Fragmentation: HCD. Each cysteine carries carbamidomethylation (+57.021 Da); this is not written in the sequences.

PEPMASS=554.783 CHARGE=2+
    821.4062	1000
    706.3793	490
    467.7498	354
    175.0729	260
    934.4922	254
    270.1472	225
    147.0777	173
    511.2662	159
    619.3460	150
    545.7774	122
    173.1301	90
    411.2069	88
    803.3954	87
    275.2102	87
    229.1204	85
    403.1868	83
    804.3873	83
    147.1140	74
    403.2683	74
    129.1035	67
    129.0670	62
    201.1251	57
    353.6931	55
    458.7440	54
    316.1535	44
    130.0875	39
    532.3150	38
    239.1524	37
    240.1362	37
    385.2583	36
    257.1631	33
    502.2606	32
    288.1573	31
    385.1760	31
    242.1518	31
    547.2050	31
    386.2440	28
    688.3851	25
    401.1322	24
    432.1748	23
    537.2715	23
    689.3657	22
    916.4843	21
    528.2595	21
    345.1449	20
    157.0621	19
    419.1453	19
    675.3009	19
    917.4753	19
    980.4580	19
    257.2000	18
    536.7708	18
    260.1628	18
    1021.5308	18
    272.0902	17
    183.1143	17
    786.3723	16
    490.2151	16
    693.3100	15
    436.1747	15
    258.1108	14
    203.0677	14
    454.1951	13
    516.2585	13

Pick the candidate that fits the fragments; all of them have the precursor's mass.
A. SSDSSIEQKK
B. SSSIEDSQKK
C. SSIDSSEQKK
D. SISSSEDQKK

Choice C (SSIDSSEQKK). Matched ions (b and y): 9 for A, 8 for B, 17 for C and 9 for D.

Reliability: near certain
Peak assignments: y1 at 147.1140; y2 at 275.2102; y3 at 403.2683; y4 at 532.3150; y5 at 619.3460; y6 at 706.3793; y6 2+ at 353.6931; y7 at 821.4062; y7 2+ at 411.2069; y8 at 934.4922; y8 2+ at 467.7498; y9 at 1021.5308; y9 2+ at 511.2662; b2 at 175.0729; b3 at 288.1573; b4 at 403.1868; b5 at 490.2151; y1-H2O at 129.1035; y1-NH3 at 130.0875; y2-H2O at 257.2000; y3-H2O at 385.2583; y3-NH3 at 386.2440; y7-H2O at 803.3954; y7-NH3 at 804.3873; y8-H2O at 916.4843; y8-H2O 2+ at 458.7440; y9-H2O 2+ at 502.2606; b2-H2O at 157.0621; b3-H2O at 270.1472; b4-H2O at 385.1760; a2 at 147.0777; a3 at 260.1628; p-H2O 2+ at 545.7774; int. SI-CO at 173.1301; int. SI-H2O at 183.1143; int. SI at 201.1251; int. DS at 203.0677; int. ID at 229.1204; int. QK at 257.1631; int. EQ at 258.1108; int. SID at 316.1535; int. SEQ at 345.1449; int. DSSE at 419.1453; int. SSEQ at 432.1748